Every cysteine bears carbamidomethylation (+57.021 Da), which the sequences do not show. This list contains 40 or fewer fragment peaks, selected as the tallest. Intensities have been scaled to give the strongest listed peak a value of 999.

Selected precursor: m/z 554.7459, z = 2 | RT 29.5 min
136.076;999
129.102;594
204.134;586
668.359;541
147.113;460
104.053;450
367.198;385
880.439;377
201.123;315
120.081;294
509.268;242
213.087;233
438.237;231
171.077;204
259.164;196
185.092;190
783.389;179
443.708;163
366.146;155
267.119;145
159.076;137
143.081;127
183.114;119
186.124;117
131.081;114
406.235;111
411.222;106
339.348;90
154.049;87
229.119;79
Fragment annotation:
- 147.11: y1
- 204.13: y2
- 367.20: y3
- 438.24: y4
- 509.27: y5
- 159.08: b2
- 129.10: y1-H2O
- 186.12: y2-H2O
- 131.08: a2
- 143.08: int(AA)
- 104.05: imm(M)
- 136.08: imm(Y)
Match: ASMYM[+15.9949]AAYGK
Chance of being right: 70%
Not ruled out: ASM[+15.9949]YMAAYGK 30%
These differ only in where the modification sits.
Looks chimeric with: IDPDTGVTYK/2 at m/z 554.78, with b2 229.12, y3 411.22, y6 668.36, y7 783.39, y8 880.44

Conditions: Conditions of this sample: organism: Treponema pedis; material: cell pellet. Proteins were subjected to digestion with trypsin. Data acquired on Q Exactive.